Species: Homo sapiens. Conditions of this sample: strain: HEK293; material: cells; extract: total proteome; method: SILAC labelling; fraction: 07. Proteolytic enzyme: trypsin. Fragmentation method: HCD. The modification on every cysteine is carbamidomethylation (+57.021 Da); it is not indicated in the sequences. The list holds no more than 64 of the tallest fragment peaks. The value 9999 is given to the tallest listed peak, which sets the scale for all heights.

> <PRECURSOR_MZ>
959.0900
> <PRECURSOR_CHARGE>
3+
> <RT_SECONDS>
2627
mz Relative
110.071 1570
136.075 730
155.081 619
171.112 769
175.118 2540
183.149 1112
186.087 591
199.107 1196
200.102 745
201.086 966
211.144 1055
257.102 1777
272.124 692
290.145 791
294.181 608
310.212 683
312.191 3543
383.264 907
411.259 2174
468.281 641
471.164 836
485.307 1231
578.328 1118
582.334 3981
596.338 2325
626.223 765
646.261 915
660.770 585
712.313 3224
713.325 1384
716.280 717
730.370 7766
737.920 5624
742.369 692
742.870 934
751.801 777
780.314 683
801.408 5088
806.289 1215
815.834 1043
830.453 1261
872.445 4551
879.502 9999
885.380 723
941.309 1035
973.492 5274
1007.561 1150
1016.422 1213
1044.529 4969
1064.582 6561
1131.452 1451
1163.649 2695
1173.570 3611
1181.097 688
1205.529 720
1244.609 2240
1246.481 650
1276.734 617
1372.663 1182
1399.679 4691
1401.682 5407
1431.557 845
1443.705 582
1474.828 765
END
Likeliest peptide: MDDQRCPLDDGQAGAAEATAAPTLEDR as its M+1 isotope
Conf.: fairly confident, 90%
Bonds covered: 17 of 26; From protein: G-protein-signaling modulator 1 (GPSM1, Q86YR5); Organism: Homo sapiens
Fragment matches:
y1: 175.118
y2: 290.145
y6: 730.370
y7: 801.408
y8: 872.445
y9: 973.492
y10: 1044.529
y11: 1173.570
y12: 1244.609
y14: 1372.663
y15: 1443.705
b5: 646.261
b6: 806.289
b8: 1016.422
b9: 1131.452
b10: 1246.481
b12: 1431.557
b12++: 716.280
b13++: 751.801
b14++: 780.314
b15++: 815.834
internal AGA: 200.102
internal AAE: 272.124
internal PTL-H2O: 294.181
internal PTL: 312.191